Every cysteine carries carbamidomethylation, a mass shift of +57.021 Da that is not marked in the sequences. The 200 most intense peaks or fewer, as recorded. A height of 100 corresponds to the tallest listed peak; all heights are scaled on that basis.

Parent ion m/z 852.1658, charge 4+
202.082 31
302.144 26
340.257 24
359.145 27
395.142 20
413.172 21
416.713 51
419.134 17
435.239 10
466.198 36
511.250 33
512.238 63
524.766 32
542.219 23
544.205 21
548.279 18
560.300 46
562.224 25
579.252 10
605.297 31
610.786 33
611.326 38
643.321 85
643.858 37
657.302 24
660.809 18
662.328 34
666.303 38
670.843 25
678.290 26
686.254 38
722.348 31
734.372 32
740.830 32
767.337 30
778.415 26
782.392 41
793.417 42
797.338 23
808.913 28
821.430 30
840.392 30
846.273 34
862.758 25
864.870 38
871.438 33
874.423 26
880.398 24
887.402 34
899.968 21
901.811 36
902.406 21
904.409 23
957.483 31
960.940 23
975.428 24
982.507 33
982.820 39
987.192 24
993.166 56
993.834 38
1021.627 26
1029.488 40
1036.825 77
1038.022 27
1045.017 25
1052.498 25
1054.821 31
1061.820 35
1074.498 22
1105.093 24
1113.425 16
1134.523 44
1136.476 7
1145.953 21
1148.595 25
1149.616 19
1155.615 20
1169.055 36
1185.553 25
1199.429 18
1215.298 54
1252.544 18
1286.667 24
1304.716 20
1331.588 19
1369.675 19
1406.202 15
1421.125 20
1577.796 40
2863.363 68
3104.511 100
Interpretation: SNVELCRDQTQYGLIDEVHQLEATINTMK, 0.90
Mods: only the fixed ones
Mass error: +0.0 ppm
Share of listed intensity explained: 12%
Bonds covered: 6 of 28
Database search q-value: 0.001
Protein match: Tektin-2 (Tekt2, Q922G7)
Position in protein: 325-353
Residues the ladder does not order: S1-N2, V3-L5, C6-Q11, Y12-L14, I15-H19, Q20-E22, A23-K29
Fragment matches: 202.082 b2+, 413.172 b4-NH3+, 657.302 b11-H2O++, 666.303 b11++, 767.337 b13-H2O++, 778.415 y7+, 871.438 y15++, 1038.022 y18++, 1148.595 y10+, 1331.588 b11+, 2863.363 y24+

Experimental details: The sample under study is from Mus musculus. Sample conditions: material: sperm from caudal epididymis; time: 8 weeks old; multiplexed genotypes: Tmem232 knockout and wild type. Digestion was done with trypsin. Mass spectrometer used: timsTOF Pro. Fragments with a clear isotope pattern were recalculated as singly charged ions.